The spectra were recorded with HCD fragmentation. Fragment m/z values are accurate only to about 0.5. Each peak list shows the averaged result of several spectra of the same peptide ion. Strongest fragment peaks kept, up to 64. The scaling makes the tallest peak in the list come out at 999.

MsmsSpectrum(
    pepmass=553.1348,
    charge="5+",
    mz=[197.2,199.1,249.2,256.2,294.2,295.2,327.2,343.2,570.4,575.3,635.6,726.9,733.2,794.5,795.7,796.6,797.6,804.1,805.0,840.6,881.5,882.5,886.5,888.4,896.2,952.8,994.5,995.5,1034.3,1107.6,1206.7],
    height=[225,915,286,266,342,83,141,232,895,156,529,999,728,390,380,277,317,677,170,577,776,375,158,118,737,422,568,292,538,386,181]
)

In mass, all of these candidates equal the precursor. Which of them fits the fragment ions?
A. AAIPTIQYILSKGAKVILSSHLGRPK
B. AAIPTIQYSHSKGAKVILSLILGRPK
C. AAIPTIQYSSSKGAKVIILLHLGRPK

AAIPTIQYILSKGAKVILSSHLGRPK, labeled A. Matched b and y ions: 15 for A, 10 for B and 7 for C.

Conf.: firm, 99%
Interpreted peaks:
256.2,b3
570.4,y5
635.6,y18^3
794.5,y7
795.7,y15^2
804.1,y22^3
881.5,y8
882.5,y8 iso1
896.2,y17^2
952.8,y18^2
994.5,y9
995.5,y9 iso1
1034.3,y19^2
1107.6,y10
1206.7,y11